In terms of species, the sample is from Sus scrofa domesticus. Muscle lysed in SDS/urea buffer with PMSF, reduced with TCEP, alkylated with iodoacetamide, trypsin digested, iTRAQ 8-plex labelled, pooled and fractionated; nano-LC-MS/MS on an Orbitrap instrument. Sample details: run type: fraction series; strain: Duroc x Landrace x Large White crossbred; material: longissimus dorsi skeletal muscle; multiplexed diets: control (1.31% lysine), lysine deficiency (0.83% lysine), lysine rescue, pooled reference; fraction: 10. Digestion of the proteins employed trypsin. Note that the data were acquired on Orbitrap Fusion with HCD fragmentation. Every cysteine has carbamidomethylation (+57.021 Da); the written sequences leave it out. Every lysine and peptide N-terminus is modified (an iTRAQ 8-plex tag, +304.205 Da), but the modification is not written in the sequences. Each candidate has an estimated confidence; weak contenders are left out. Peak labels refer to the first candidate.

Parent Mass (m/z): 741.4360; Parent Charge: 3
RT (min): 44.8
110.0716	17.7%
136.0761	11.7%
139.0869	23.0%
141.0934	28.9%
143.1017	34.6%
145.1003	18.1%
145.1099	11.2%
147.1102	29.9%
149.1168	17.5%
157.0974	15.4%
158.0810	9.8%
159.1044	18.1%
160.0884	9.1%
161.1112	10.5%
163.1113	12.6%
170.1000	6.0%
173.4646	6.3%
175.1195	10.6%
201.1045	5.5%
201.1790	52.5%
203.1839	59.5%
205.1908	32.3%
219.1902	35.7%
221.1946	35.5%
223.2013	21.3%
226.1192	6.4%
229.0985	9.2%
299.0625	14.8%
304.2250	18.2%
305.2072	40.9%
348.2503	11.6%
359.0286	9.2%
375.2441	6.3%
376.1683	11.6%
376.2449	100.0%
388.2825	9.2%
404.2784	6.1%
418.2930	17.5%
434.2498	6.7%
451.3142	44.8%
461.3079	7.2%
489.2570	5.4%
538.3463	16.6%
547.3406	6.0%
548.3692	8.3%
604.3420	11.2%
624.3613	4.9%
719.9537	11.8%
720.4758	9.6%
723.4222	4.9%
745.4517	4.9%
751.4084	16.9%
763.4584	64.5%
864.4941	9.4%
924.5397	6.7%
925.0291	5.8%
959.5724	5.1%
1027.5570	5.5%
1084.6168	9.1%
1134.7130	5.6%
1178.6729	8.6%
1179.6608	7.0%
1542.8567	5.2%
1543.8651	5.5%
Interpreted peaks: y1 +K at 451.3142, y2 +S at 538.3463, y4 +PQ at 763.4584, b1 +A at 376.2449, b3 +PM at 604.3420, b4 +F at 751.4084, b5 +I at 864.4941, b6 +Y at 1027.5570, y4-H2O at 745.4517, a1 at 348.2503, internal PMF at 376.1683, internal PMFIYK at 1084.6168, imm Y at 136.0761
Proposed peptides:
#1 APMFIYKPQSK - 99%
Monoisotopic mass: 2221.3061 Da
Mass error: -9.0 ppm
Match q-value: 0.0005
Residues whose order the peaks leave open: P2-M3, P8-Q9